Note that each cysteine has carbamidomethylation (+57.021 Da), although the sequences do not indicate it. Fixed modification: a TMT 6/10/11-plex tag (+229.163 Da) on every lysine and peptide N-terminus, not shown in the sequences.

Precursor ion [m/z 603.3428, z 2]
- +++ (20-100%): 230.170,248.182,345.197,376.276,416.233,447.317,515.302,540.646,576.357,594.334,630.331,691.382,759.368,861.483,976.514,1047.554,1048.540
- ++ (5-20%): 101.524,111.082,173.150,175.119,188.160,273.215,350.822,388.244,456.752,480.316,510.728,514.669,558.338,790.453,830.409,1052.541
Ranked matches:
1) DAVDEAK (99%)
Mods: only the fixed ones; Formula: C46[13C]8H90N10[15N]2O18; Theoretical neutral mass: 1204.6705 Da; Error: +0.4 ppm; Cleavages seen: 6 of 6; Source protein: Neuromodulin (Gap43, P06837); Location: 200-206; Species: Mus musculus
Interpreted peaks:
- tag ion, 230.170
- b4, 630.331
- y3, 576.357
- b1, 345.197
- y1, 376.276
- b3, 515.302
- y2, 447.317
- y4, 691.382
- b2, 416.233
- precursor-H2O^2, 594.334
- b5, 759.368
- y6, 861.483
- y5, 790.453
- y3-H2O, 558.338
- a2, 388.244
- b6, 830.409

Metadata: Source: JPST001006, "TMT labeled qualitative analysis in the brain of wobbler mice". The specimen is from Mus musculus. Recorded for this sample: material: brain; tmt mix: wobbler and wild type; fraction: 12. enzyme=trypsin. The spectra were recorded on Q Exactive.